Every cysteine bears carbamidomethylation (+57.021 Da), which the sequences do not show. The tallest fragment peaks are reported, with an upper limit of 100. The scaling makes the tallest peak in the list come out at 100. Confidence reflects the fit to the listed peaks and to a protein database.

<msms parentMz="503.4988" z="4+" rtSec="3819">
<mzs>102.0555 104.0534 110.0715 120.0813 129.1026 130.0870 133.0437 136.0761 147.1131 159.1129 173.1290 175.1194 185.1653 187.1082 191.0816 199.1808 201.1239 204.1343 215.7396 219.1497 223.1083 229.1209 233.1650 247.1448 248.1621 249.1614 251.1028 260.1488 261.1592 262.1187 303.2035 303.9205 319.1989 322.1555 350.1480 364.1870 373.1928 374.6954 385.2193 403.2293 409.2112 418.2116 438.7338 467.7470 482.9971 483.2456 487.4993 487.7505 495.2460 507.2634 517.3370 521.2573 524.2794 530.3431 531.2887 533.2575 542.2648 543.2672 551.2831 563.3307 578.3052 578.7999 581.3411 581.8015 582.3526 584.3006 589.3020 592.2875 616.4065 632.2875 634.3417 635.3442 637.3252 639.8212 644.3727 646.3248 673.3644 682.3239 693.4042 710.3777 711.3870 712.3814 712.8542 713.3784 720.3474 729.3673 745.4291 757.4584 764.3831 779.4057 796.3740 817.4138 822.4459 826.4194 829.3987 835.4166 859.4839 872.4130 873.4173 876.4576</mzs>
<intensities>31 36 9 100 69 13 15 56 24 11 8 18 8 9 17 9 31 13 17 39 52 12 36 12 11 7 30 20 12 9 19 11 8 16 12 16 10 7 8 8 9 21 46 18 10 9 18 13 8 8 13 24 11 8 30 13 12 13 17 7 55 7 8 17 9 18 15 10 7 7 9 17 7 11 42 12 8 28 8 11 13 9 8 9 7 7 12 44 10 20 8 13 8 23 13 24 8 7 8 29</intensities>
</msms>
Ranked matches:
1) M[Oxidation]LKAEMEDLVSSKDDVGK, likely, 75%
2) MLKAEM[Oxidation]EDLVSSKDDVGK, unlikely, 25%
These differ only in where the modification sits.
Protein's organism: Mus musculus
Annotation under the best match:
  102.0555 Imm-E
  104.0534 Imm-M
  129.1026 y1-H2O
  130.0870 y1-NH3
  147.1131 y1
  187.1082 y2-NH3
  204.1343 y2
  303.2035 y3
  374.6954 y7^2
  409.2112 y8-H2O^2
  418.2116 y8^2
  467.7470 y9^2
  487.4993 prec-CH4SO^4
  487.7505 prec-CH4SO^4 M+1
  533.2575 y5
  581.8015 y11^2
  589.3020 b5
  646.3248 y12^2
  720.3474 b6
  817.4138 y8-H2O
  835.4166 y8
Likely co-fragmented peptide: DLRPVECLSDATK, 3+, precursor 501.92. Ions: b2 229.1209, y2 248.1621, y3 319.1989, b3 385.2193, y5 521.2573, b5 581.3411, y6 634.3417

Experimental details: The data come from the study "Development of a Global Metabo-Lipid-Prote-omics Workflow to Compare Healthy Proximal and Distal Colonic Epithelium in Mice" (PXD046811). The sample material stems from Mus musculus. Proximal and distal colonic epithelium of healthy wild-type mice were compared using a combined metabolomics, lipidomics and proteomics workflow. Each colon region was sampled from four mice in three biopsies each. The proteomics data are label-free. Recorded for this sample: genotype: wild type; health: healthy. Proteolysis was carried out with trypsin. Acquired on Q Exactive HF-X with HCD.